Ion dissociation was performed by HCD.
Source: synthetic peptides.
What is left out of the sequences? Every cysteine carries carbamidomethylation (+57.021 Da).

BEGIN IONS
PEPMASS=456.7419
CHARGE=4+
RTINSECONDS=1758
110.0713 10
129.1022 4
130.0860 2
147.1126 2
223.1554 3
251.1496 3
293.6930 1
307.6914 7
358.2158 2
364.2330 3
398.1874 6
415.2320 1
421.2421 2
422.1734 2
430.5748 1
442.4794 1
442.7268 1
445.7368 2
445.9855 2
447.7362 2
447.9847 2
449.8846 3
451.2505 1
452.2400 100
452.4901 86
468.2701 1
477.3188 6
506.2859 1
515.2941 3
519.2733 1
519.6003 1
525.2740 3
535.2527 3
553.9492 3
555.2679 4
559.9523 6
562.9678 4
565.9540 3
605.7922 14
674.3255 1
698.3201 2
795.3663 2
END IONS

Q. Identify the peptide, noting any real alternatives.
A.
#1 HIIIHTGEKPYLCDK (near certain, 99%)

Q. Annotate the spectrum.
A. y1 at 147.11, y3 at 422.17, y4 at 535.25, y5 at 698.32, y6 at 795.37, y6++ at 398.19, y9++ at 555.27, y10++ at 605.79, y11++ at 674.33, y11+++ at 449.88, y13+++ at 525.27, y14+++ at 562.97, b2 at 251.15, b3 at 364.23, b4 at 477.32, b5++ at 307.69, b6++ at 358.22, b8++ at 451.25, b9++ at 515.29, b11+++ at 430.57, b12+++ at 468.27, b14+++ at 559.95, y1-H2O at 129.10, y1-NH3 at 130.09, b9-H2O++ at 506.29, a2 at 223.16, p-H2O++++ at 452.24, p-NH3++++ at 452.49, Imm-H at 110.07

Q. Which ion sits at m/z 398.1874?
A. m/z: 398.1874 | Ion: y6++ | Description: the last 6 residues (PYLCDK), charge 2+

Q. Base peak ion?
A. Ion p-H2O++++ is the peak at m/z 452.2400: the whole peptide after loss of water.